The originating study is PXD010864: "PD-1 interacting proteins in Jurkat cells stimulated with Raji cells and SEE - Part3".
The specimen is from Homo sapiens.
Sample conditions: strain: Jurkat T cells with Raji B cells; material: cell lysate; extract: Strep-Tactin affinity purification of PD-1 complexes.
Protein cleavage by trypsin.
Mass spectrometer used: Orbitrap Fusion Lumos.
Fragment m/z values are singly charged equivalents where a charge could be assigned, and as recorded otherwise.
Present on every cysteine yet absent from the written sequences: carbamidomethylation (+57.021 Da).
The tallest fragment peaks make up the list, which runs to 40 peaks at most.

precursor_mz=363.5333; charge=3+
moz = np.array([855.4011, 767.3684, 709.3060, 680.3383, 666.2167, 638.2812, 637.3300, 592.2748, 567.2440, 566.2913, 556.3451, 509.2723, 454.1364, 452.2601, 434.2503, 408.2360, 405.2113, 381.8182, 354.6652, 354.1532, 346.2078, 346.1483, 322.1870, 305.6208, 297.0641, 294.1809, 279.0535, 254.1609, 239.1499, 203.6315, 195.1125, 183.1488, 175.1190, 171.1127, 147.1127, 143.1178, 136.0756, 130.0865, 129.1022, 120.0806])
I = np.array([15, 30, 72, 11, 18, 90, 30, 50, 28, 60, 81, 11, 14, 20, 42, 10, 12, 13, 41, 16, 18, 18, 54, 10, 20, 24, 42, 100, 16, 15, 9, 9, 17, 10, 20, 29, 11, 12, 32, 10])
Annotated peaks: y1 147.11 | y2 294.18 | y4 509.27 | y5 566.29 | y6 637.33 | b2 254.16 | b4 452.26 | y1-H2O 129.10 | y1-NH3 130.09 | y3-NH3 405.21 | b4-H2O 434.25 | imm. F 120.08
First choice: RPPTAGSQFK
Reliability: very high
Modified residues: none; Elemental formula: C48H77N15O14; Theoretical neutral mass: 1087.5774 Da; Precursor mass error: +0.6 ppm; Intensity explained: 33%; Bonds covered: 6 of 9; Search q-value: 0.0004